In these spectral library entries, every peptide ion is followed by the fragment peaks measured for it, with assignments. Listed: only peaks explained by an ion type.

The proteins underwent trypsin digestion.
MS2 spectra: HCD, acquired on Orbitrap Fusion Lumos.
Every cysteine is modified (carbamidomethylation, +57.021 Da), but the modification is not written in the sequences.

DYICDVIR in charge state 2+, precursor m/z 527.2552
775.413;6 = y_6|662.331;15 = y_5|502.300;3 = y_4|388.212;2 = y_6²⁺|387.273;2 = y_3|288.204;3 = y_2|279.099;6 = b_2|251.104;18 = a_2|175.120;5 = y_1|136.076;10 = immonium Y|
88.040;3 = a_1|86.097;100 = immonium L/I
Match probability: 0.99